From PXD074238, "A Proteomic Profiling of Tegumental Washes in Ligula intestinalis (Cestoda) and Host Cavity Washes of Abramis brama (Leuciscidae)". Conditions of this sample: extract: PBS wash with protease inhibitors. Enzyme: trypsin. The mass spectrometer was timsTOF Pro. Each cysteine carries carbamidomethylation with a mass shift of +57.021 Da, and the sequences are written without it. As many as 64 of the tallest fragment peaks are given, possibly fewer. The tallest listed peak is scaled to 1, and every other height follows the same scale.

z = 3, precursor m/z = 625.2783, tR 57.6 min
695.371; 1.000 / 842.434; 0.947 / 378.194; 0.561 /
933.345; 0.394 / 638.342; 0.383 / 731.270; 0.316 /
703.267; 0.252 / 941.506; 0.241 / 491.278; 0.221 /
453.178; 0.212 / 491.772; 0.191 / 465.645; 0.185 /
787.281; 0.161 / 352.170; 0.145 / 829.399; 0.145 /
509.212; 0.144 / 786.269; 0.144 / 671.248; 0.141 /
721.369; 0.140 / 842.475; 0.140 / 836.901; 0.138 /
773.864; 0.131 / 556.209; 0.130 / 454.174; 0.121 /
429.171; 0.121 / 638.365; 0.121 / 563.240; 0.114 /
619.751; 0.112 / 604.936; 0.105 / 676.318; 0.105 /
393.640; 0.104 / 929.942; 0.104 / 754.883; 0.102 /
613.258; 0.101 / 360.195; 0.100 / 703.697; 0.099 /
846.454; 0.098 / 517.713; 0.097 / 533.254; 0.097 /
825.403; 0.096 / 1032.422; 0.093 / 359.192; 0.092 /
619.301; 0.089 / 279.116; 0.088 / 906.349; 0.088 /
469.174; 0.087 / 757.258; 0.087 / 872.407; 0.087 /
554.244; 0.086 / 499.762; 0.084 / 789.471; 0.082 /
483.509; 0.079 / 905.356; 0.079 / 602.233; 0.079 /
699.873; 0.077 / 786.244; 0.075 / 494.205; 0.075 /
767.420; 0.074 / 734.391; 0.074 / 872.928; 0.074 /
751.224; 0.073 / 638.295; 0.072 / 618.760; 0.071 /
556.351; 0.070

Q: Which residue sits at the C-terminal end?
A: K, lysine.

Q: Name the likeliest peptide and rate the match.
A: MAEDHSDFVFGFISGSK
Chance of being right: 0.99

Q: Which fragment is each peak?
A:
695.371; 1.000 y7 / 842.434; 0.947 y8 / 378.194; 0.561 y4 /
933.345; 0.394 b8 / 638.342; 0.383 y6 / 731.270; 0.316 unassigned /
703.267; 0.252 unassigned / 941.506; 0.241 y9 / 491.278; 0.221 y5 /
453.178; 0.212 unassigned / 491.772; 0.191 unassigned / 465.645; 0.185 unassigned /
787.281; 0.161 unassigned / 352.170; 0.145 unassigned / 829.399; 0.145 unassigned /
509.212; 0.144 unassigned / 786.269; 0.144 b7 / 671.248; 0.141 b6 /
721.369; 0.140 unassigned / 842.475; 0.140 unassigned / 836.901; 0.138 unassigned /
773.864; 0.131 unassigned / 556.209; 0.130 unassigned / 454.174; 0.121 unassigned /
429.171; 0.121 unassigned / 638.365; 0.121 unassigned / 563.240; 0.114 unassigned /
619.751; 0.112 unassigned / 604.936; 0.105 unassigned / 676.318; 0.105 unassigned /
393.640; 0.104 b7²⁺ / 929.942; 0.104 unassigned / 754.883; 0.102 unassigned /
613.258; 0.101 unassigned / 360.195; 0.100 y4-H2O / 703.697; 0.099 unassigned /
846.454; 0.098 unassigned / 517.713; 0.097 unassigned / 533.254; 0.097 unassigned /
825.403; 0.096 y8-NH3 / 1032.422; 0.093 b9 / 359.192; 0.092 unassigned /
619.301; 0.089 unassigned / 279.116; 0.088 unassigned / 906.349; 0.088 unassigned /
469.174; 0.087 unassigned / 757.258; 0.087 unassigned / 872.407; 0.087 unassigned /
554.244; 0.086 unassigned / 499.762; 0.084 unassigned / 789.471; 0.082 unassigned /
483.509; 0.079 unassigned / 905.356; 0.079 unassigned / 602.233; 0.079 unassigned /
699.873; 0.077 unassigned / 786.244; 0.075 unassigned / 494.205; 0.075 unassigned /
767.420; 0.074 unassigned / 734.391; 0.074 unassigned / 872.928; 0.074 unassigned /
751.224; 0.073 unassigned / 638.295; 0.072 unassigned / 618.760; 0.071 b11²⁺ /
556.351; 0.070 unassigned

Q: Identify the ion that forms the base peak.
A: The peak at m/z 695.371 belongs to y7, i.e. the last 7 residues (GFISGSK), charge 1+.

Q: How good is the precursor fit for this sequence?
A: Compared with the calculated m/z (625.2857), the error amounts to -11.8 ppm.

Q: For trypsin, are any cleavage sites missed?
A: No site was missed.